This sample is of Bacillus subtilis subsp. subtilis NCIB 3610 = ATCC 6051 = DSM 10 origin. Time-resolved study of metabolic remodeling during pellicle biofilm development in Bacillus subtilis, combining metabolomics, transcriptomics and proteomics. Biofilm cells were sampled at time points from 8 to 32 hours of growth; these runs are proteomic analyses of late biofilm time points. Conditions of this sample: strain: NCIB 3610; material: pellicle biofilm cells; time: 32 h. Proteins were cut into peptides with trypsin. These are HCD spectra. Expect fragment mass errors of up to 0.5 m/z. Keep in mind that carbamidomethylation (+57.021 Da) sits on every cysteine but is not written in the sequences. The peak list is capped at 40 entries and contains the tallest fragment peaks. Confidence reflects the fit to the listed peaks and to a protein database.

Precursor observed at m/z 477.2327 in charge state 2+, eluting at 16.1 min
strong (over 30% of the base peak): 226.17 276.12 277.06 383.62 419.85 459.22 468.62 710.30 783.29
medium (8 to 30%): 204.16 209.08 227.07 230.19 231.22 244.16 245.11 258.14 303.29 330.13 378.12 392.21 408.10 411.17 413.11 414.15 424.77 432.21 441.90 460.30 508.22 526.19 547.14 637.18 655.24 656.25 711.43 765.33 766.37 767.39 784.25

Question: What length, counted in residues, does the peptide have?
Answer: It has 8 residues.

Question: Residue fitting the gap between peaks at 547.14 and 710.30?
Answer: The step is 163.16; tyrosine (Y) has residue mass 163.06 and matches it.

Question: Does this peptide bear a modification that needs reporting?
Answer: None.

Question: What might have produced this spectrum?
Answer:
* DKYDEVGK - 0.99

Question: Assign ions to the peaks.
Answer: 204.16 = y2+, 226.17 = b2-H2O+, 244.16 = b2+, 303.29 = y3+, 419.85 = y7++, 432.21 = y4+, 468.62 = parent-H2O++, 547.14 = y5+, 710.30 = y6+, 711.43 = y6+ 13C

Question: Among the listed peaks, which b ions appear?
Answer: b2.

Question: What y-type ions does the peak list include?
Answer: y2, y3, y4, y5, y6 and y7.

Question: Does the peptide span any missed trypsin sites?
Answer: 1 missed: after K2.